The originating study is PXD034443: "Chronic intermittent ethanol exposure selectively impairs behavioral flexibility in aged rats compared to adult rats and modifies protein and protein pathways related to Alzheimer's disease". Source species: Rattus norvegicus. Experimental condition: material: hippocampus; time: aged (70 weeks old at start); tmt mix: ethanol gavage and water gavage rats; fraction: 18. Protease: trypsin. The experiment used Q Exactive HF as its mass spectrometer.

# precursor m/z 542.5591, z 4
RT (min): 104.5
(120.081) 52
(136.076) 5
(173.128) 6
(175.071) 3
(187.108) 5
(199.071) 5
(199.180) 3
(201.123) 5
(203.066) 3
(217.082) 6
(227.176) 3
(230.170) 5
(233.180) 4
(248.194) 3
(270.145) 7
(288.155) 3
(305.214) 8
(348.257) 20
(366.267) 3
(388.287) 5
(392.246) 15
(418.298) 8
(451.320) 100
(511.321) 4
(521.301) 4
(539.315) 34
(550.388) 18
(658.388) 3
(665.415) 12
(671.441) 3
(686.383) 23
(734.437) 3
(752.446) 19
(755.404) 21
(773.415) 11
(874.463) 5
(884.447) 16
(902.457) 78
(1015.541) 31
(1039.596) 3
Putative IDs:
#1 [TMTpro]-SFFSEIISSISDVK[TMTpro] (firm, 99%)
Monoisotopic mass: 2166.2069 Da
Precursor error: +0.2 ppm
Backbone bonds with an ion: 11 of 13
Neutral mass: 2166.207 Da
Order not shown by the fragments: S8-I10
Peaks accounted for:
- 451.32: y1
- 902.46: b5
- 120.08: imm(F)
- 539.32: b2
- 1015.54: b6
- 686.38: b3
- 755.40: b4-H2O
- 752.45: y4
- 550.39: y2
- 884.45: b5-H2O
- 392.25: b1
- 665.42: y3
- 773.42: b4
- 305.21: cleaved tag
- 270.15: internal ISS-H2O
- 173.13: internal IS-CO
- 217.08: internal SE
- 199.07: internal SE-H2O
- 201.12: internal IS
- 874.46: a5
- 511.32: a2
- 521.30: b2-H2O
- 658.39: a3
- 203.07: internal SD
- 199.18: internal II-CO
- 227.18: internal II
- 1039.60: y7
- 175.07: internal SS
- 288.16: internal ISS
- 734.44: y4-H2O